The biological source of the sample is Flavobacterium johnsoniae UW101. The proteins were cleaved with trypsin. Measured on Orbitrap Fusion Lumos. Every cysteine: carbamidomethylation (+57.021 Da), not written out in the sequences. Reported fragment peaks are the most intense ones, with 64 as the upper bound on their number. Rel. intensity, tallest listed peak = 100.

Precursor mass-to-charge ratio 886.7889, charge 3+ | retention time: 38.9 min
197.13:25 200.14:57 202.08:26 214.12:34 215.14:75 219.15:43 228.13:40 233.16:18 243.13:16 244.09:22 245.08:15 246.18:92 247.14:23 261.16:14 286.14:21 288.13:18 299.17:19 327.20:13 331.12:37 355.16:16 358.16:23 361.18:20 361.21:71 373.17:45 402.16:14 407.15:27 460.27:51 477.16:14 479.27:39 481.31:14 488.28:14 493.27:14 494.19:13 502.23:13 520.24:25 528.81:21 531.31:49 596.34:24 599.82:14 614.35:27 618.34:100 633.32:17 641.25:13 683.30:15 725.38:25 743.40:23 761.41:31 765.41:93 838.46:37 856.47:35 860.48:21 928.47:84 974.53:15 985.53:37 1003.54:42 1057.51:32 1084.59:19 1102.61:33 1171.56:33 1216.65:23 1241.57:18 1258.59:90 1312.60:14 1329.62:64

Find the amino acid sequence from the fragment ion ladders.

The 3+ precursor ion, m/z 886.7889, has neutral mass 2657.345 Da.

y series read C-terminus first; origin at water plus a proton (19.018):
y2 246.18: +227.16 = possibly K + V
y3 361.21: +115.03 = D
y4 460.27: +99.06 = V
y5 531.31: +71.04 = A
y6 618.34: +87.03 = S
y7 765.41: +147.07 = F
y8 928.47: +163.06 = Y
y9 1057.51: +129.04 = E
y10 1171.56: +114.05 = N
y11 1258.59: +87.03 = S
y12 1329.62: +71.03 = A
Delta mass, final y ion to intact peptide (MH+): 1328.73 = a gap of unknown composition

With a proton (1.007) as the starting point, the b ladder from the N-terminus reads:
b2 243.13: +242.12 = possibly E + L/I, or K + N
b? 614.35: +371.22 = a gap of unknown composition
b? 743.40: +129.05 = E
b? 856.47: +113.07 = L/I
b? 1003.54: +147.07 = F
b? 1102.61: +99.07 = V
b? 1216.65: +114.04 = N

Between the cleavages of b 1216.65 and y 1329.62, by the precursor mass: 113.09 = L/I

Together the steps give [242.12 Da][371.22 Da]ELFVNLASNEYFSAVD[227.16 Da], with each open stretch written as its mass. Each L may be isoleucine.

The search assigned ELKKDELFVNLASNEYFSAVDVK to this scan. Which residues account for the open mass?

242.12 = EL (calculated 242.127)
371.22 = KKD (calculated 371.217)
227.16 = VK (calculated 227.163)
Calculated mass 2657.359 Da; observed 2657.345 Da.

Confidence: 0.99
Assignments:
246.18  y2
361.21  y3
460.27  y4
531.31  y5
618.34  y6
765.41  y7
928.47  y8
1057.51  y9
1171.56  y10
1258.59  y11
1329.62  y12
243.13  b2
614.35  b5
743.40  b6
856.47  b7
1003.54  b8
1102.61  b9
1216.65  b10
1241.57  y11-NH3
1312.60  y12-NH3
481.31  b4-H2O
596.34  b5-H2O
725.38  b6-H2O
838.46  b7-H2O
985.53  b8-H2O
493.27  b8-H2O^2
1084.59  b9-H2O
599.82  b10-H2O^2
215.14  a2
200.14  int NL-CO
202.08  int SN
214.12  int VN
219.15  int FV-CO
228.13  int NL
233.16  int LF-CO
244.09  int NE
245.08  int DE
247.14  int FV
261.16  int LF
286.14  int AVD
299.17  int NLA
327.20  int VNL
331.12  int SNE
355.16  int KDE-H2O
358.16  int DEL
361.18  int FVN
373.17  int KDE
402.16  int ASNE
407.15  int NEY
494.19  int SNEY